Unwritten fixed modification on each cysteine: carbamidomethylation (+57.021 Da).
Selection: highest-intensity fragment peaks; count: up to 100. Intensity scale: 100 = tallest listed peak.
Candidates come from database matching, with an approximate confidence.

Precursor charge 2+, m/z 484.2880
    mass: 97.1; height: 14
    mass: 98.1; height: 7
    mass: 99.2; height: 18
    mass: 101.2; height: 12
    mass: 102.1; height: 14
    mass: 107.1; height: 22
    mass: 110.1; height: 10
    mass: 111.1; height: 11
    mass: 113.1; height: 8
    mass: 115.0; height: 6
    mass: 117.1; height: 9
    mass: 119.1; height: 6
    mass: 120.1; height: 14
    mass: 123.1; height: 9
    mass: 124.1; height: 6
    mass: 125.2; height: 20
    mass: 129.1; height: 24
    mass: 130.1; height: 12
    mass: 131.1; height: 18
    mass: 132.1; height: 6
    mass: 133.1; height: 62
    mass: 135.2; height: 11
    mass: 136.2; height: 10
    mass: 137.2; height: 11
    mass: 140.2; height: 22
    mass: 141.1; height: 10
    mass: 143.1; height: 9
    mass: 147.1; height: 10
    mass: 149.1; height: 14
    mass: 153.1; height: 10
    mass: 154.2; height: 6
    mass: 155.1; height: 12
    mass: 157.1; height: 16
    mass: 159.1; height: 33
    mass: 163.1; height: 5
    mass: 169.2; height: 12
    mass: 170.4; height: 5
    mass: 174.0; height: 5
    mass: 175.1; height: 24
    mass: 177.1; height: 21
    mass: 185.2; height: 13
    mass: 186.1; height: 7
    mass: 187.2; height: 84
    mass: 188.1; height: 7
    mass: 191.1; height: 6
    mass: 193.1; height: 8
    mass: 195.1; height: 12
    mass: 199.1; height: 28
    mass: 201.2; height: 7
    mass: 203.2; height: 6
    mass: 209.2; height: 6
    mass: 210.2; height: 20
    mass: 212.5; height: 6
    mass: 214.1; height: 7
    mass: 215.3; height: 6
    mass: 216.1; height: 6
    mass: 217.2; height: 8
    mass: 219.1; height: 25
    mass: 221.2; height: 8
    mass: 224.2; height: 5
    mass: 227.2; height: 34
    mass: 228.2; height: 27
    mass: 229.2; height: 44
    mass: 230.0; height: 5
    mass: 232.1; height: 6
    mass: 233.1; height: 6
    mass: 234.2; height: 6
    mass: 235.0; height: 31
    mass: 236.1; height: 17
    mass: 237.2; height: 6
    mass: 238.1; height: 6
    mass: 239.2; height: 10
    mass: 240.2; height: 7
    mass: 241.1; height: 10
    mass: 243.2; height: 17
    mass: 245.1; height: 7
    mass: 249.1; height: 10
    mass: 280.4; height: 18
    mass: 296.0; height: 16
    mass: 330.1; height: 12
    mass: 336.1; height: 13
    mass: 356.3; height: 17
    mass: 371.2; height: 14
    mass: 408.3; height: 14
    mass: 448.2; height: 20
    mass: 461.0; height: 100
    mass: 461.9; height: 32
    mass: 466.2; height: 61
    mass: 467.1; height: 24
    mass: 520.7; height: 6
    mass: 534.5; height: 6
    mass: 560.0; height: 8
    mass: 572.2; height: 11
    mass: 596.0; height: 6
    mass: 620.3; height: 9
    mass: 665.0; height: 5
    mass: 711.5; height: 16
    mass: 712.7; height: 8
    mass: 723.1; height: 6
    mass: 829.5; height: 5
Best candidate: unassigned

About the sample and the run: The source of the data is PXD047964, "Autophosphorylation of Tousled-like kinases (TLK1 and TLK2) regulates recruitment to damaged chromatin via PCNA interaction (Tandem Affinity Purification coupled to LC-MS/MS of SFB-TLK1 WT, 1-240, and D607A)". The specimen is from Homo sapiens. Digestion: trypsin. Mass spectrometer used: Orbitrap Fusion Lumos. Low-resolution MS/MS; allow 0.5 m/z on fragment masses.